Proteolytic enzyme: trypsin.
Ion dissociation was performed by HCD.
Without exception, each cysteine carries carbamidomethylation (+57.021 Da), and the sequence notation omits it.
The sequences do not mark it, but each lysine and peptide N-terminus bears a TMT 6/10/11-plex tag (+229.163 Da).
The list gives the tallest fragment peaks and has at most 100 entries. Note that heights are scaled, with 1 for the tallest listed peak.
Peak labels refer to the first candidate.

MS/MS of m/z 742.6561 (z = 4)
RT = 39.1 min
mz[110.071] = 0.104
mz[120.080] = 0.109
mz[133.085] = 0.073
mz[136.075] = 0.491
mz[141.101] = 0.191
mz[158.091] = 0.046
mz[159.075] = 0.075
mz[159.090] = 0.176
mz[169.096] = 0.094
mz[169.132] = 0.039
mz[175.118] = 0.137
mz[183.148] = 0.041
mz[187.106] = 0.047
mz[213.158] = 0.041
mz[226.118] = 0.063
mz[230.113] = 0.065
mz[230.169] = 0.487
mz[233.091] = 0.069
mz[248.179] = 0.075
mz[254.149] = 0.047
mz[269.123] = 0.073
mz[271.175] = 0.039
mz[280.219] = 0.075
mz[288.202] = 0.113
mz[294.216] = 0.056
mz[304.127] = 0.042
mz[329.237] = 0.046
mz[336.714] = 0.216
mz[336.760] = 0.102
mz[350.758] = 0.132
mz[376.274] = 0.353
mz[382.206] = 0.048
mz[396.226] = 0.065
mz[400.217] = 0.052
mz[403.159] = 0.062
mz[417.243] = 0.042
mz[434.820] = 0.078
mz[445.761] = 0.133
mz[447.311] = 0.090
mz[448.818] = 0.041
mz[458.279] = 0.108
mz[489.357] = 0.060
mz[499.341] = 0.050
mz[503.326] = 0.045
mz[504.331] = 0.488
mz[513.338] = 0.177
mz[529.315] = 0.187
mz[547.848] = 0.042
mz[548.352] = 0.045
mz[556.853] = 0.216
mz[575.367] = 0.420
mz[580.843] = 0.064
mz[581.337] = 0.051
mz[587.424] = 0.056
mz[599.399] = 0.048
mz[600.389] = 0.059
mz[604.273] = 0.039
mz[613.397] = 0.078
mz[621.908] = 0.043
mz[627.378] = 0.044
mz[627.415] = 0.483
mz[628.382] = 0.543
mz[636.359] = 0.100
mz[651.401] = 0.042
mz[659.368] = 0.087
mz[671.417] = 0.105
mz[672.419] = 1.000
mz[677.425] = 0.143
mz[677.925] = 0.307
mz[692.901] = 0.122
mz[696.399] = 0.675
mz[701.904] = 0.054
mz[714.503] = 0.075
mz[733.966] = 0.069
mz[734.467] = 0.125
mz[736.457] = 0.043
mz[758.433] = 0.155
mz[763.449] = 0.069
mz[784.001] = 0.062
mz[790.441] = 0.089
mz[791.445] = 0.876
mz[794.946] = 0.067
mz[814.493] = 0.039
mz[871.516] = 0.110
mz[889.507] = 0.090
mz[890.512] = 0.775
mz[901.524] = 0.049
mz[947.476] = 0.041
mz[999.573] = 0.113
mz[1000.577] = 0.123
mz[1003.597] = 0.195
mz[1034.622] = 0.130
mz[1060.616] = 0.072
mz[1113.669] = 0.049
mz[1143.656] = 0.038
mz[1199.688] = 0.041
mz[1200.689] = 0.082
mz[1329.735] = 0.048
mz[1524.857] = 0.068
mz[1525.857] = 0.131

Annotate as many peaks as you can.
376.27 y1 +K | 447.31 y2 +A | 504.33 y3 +G | 575.37 y4 +A | 672.42 y5 +P | 336.71 y5++ | 814.49 y7 +AA | 901.52 y8 +S | 329.24 b1 +V | 458.28 b2 +E | 529.32 b3 +A | 628.38 b4 +V | 791.45 b5 +Y | 890.51 b6 +V | 1003.60 b7 +L | 1060.62 b8 +G | 1143.66 b9-H2O | 600.39 a4 | 763.45 a5 | 141.10 internal-AP-CO | 159.08 internal-GT | 169.10 internal-AP | 213.16 internal-VL | 226.12 internal-PAG | 230.11 internal-TQ | 400.22 internal-LGTQ | 403.16 internal-WTD | 136.08 Imm-Y | 159.09 Imm-W | 230.17 intact tag

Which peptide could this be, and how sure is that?
VEAVYVLGTQLWTDVYSAAPAGAK (confident, 99%)

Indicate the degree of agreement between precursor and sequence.
-6.9 ppm, based on a calculated m/z of 742.6613.

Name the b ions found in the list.
b1, b2, b3, b4, b5, b6, b7 and b8.

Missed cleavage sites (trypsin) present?
Zero.